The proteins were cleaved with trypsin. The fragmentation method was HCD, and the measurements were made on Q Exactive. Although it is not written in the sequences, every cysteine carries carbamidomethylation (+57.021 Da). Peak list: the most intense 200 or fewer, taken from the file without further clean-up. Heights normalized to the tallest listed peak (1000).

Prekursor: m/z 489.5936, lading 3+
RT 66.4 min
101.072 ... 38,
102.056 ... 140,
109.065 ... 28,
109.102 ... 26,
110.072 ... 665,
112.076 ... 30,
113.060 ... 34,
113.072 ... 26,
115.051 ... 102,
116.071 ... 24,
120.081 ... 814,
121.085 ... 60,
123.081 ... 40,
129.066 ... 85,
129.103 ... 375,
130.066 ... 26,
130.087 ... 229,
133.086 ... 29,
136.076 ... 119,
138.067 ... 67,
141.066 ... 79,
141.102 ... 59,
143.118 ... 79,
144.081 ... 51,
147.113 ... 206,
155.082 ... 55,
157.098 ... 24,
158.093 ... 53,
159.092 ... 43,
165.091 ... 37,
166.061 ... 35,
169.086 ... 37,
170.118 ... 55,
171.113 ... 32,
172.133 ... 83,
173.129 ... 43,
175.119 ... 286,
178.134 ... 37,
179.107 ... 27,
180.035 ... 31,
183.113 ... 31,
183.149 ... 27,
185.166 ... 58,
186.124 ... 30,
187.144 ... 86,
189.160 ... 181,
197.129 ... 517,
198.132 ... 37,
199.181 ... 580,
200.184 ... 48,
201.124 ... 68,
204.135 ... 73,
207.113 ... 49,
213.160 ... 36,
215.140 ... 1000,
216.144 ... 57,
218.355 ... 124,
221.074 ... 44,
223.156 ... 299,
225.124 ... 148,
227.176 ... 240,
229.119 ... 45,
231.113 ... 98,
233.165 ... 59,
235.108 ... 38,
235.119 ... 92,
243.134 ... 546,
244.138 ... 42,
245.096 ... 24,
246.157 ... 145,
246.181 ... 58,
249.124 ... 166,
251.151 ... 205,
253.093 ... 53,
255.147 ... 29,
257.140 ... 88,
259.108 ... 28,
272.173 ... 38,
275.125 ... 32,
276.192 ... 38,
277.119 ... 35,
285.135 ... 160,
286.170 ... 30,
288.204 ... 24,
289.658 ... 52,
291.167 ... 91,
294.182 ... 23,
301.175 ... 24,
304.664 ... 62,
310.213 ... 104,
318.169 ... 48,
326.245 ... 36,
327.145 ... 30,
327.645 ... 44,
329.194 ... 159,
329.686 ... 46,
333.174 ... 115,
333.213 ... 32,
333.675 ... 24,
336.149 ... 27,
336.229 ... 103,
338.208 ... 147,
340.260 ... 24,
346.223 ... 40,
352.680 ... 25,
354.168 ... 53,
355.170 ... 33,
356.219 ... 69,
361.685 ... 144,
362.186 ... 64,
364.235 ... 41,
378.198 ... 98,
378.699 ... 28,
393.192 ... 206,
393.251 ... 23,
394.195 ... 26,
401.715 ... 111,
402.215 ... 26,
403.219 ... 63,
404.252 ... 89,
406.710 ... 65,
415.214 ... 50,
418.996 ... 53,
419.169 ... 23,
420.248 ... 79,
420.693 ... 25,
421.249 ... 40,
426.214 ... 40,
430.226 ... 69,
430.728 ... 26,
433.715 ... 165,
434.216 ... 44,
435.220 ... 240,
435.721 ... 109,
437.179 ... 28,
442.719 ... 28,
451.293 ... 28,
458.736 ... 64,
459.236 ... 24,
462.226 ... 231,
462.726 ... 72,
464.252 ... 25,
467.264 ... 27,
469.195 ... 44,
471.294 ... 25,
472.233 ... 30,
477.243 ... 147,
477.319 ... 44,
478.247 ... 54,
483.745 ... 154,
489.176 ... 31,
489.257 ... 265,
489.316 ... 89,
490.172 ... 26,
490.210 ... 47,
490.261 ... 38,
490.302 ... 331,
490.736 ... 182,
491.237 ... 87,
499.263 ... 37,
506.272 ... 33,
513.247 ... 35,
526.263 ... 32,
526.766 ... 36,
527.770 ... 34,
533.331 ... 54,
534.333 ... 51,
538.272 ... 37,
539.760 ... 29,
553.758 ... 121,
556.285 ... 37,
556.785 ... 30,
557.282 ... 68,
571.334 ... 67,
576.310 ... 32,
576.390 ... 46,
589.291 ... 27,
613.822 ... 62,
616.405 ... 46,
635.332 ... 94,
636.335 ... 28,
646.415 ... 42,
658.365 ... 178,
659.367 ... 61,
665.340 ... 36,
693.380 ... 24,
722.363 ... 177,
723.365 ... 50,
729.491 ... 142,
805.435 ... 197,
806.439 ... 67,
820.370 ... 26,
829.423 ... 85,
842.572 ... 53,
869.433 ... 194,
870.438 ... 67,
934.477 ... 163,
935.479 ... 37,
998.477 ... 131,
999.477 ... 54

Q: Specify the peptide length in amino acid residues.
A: Number of residues: 11.

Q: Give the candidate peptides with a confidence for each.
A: ELIIEFSK(gg)M(ox)AR [firm]

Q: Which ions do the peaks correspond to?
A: 175.119: y1; 246.157: y2; 393.192: y3; 635.332: y4; 318.169: y4++; 722.363: y5; 361.685: y5++; 869.433: y6; 435.220: y6++; 998.477: y7; 556.285: y8++; 243.134: b2; 356.219: b3; 158.093: y1-NH3; 329.194: y3-CH4SO; 571.334: y4-CH4SO; 286.170: y4-CH4SO++; 658.365: y5-CH4SO; 329.686: y5-CH4SO++; 352.680: y5-H2O++; 805.435: y6-CH4SO; 403.219: y6-CH4SO++; 426.214: y6-H2O++; 934.477: y7-CH4SO; 225.124: b2-H2O; 338.208: b3-H2O; 451.293: b4-H2O; 102.056: a1; 215.140: a2; 340.260: internal-LII; 459.236: internal-FSK(gg)-H2O; 477.243: internal-FSK(gg); 120.081: Imm-F; 121.085: Imm-F iso1; 216.144: a2 iso1; 244.138: b2 iso1; 362.186: y5++ iso1; 394.195: y3 iso1; 435.721: y6++ iso1; 478.247: internal-FSK(gg) iso1; 556.785: y8++ iso1; 636.335: y4 iso1; 659.367: y5-CH4SO iso1; 723.365: y5 iso1; 806.439: y6-CH4SO iso1; 870.438: y6 iso1; 935.479: y7-CH4SO iso1; 999.477: y7 iso1

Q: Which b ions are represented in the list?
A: b2 and b3.